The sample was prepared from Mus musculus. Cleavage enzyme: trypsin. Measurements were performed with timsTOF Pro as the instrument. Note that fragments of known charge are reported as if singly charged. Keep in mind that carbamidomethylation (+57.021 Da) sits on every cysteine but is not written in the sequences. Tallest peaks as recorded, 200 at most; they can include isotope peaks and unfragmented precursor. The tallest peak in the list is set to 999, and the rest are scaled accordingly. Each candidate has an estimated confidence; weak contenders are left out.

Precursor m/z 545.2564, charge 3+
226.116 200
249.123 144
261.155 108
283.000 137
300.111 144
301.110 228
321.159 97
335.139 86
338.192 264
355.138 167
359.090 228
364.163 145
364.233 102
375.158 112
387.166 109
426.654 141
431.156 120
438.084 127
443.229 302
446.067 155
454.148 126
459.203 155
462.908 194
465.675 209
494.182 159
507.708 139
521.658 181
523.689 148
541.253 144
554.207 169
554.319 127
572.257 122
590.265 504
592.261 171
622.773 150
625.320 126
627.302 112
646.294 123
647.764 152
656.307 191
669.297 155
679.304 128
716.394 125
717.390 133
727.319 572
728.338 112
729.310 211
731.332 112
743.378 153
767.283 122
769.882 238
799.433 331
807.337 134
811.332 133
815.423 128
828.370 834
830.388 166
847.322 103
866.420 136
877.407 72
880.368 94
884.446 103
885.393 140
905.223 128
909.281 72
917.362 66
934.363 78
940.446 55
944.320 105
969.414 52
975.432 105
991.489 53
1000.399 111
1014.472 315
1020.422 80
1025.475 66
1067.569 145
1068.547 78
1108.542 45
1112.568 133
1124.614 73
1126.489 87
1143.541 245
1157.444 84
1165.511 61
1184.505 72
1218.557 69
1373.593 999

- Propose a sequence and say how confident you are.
  1. LFETESVTHHDYR (0.99)

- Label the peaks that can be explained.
  b2	261.16
y2-NH3	321.16
y5²⁺	364.16
y9²⁺	572.26
y4	590.27
y10²⁺	622.77
y5	727.32
y6-NH3	811.33
y6	828.37
y8	1014.47
y9-NH3	1126.49
y11	1373.59

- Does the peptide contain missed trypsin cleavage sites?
  It has none.

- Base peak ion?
  The signal at m/z 1373.593 corresponds to y11, namely the last 11 residues (ETESVTHHDYR), charge 1+.

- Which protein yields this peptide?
  Sperm-associated antigen 8 (Spag8, Q3V0Q6), residues 360 to 372.